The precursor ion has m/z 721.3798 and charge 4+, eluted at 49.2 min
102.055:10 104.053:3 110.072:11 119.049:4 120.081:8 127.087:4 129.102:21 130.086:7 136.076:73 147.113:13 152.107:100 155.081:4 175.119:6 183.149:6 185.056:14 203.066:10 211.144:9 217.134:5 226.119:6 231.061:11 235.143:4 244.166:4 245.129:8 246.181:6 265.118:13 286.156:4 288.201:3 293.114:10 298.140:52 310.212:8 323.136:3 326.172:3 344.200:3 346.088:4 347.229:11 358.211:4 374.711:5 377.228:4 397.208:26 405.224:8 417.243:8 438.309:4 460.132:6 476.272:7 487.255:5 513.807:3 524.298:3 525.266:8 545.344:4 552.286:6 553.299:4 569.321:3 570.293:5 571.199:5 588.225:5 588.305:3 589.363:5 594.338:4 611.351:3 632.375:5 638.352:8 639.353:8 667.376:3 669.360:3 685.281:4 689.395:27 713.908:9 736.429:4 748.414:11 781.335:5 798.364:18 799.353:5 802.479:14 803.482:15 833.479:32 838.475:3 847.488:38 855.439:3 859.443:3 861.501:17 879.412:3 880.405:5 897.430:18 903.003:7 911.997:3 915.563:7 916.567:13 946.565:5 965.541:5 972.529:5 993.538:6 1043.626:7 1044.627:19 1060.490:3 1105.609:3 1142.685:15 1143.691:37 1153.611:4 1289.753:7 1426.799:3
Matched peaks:
  147.113 y1
  246.181 y2
  347.229 y3
  476.272 y4
  736.429 y6
  833.479 y7
  417.243 y7^2
  946.565 y8
  1142.685 y9
  1289.753 y10
  1426.799 y11
  713.908 y11^2
  847.488 y14^2
  993.538 y16^2
  231.061 b2
  346.088 b3
  460.132 b4
  588.225 b5
  685.281 b6
  798.364 b7
  897.430 b8
  1060.490 b9
  129.102 y1-H2O
  130.086 y1-NH3
  838.475 y14-H2O^2
  903.003 y15-H2O^2
  571.199 b5-NH3
  781.335 b7-NH3
  880.405 b8-NH3
  203.066 a2
  310.212 int PLV
  358.211 int IPF
  397.208 int EPGL
  405.224 int PGLH
  438.309 int KPLV
  487.255 int PFIE
  588.305 int PFIET
  594.338 int LHFK(cr)
  748.414 int PGLHFK(cr)
  102.055 imm E
  110.072 imm H
  120.081 imm F
  136.076 imm Y
Putative peptide: DDDNKPLVYEPGLHFK(cr)IPFIETVK
Estimated probability: 0.99
Molecular formula: C136H204N30O39
Calculated mass: 2881.4902 Da
Precursor mass error: -0.0 ppm
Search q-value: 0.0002
Measured neutral mass: 2881.490 Da
Order taken from the database: P11-L13, F19-I20

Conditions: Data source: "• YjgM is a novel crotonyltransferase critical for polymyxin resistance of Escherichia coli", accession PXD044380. Species of origin: Escherichia coli. The sample: material: whole-cell protein; genotype: wild type; extract: crotonyl-lysine peptide enrichment. Protease for the digest: trypsin. Note that the data were acquired on Q Exactive with HCD fragmentation.